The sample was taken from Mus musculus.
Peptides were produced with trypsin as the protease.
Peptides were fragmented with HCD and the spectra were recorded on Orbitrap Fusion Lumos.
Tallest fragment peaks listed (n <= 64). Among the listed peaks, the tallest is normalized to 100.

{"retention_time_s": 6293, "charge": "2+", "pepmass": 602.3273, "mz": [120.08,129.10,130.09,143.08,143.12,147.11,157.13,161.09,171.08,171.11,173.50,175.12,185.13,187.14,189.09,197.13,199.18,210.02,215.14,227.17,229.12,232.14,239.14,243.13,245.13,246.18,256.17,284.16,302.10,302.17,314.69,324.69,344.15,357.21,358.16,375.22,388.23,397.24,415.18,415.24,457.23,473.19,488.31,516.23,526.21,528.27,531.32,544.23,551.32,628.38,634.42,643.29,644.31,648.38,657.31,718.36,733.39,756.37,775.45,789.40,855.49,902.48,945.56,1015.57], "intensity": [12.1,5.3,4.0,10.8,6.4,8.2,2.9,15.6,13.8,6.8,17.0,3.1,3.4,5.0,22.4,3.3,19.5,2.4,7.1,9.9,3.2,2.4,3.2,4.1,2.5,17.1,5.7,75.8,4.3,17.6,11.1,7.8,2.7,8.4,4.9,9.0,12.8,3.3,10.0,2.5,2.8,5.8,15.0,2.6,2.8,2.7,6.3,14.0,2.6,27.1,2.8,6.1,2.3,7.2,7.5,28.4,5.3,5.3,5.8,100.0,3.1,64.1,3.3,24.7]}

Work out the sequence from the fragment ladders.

The precursor sits at m/z 602.3273 with charge 2+, so the neutral mass is 1202.640 Da.

y series, C-terminal end first, starting from the mass of water plus a proton (19.018):
y1 147.11: +128.09 = K
y2 246.18: +99.07 = V
y3 375.22: +129.04 = E
y4 488.31: +113.09 = L/I
y6 718.36: +230.05 = tentatively D + D
y7 789.40: +71.04 = A
y8 902.48: +113.08 = L/I
y9 1015.57: +113.09 = L/I
From the final y ion to the whole peptide (MH+): 188.08 = tentatively G + M, or S + T, order unknown

For the b series, read from the N-terminus and start from a proton (1.007):
b2 189.09: +188.08 = tentatively S + T, order unknown
b3 302.17: +113.08 = L/I

Together the steps give [188.08]LLA[230.05]LEVK, with each open stretch written as its mass. Read L as L or I.

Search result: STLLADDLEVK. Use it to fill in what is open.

188.08: ST, 188.080 by calculation
230.05: DD, 230.054 by calculation
Whole peptide: calculated 1202.639 Da, measured 1202.640.

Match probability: 99%
Fragment ions: 147.11 -> y1+ +K; 246.18 -> y2+ +V; 375.22 -> y3+ +E; 488.31 -> y4+ +L; 718.36 -> y6+ +DD; 789.40 -> y7+ +A; 902.48 -> y8+ +L; 1015.57 -> y9+ +L; 189.09 -> b2+ +ST; 302.17 -> b3+ +L; 129.10 -> y1-H2O+; 130.09 -> y1-NH3+; 357.21 -> y3-H2O+; 171.08 -> b2-H2O+; 284.16 -> b3-H2O+; 397.24 -> b4-H2O+; 161.09 -> a2+; 157.13 -> internal LA-CO; 185.13 -> internal LA; 187.14 -> internal TL-CO; 197.13 -> internal TL-H2O; 199.18 -> internal LL-CO; 215.14 -> internal TL; 227.17 -> internal LL; 229.12 -> internal DL; 243.13 -> internal LE; 302.10 -> internal ADD; 344.15 -> internal DDL; 358.16 -> internal DLE; 415.18 -> internal LADD; 457.23 -> internal DLEV; 473.19 -> internal DDLE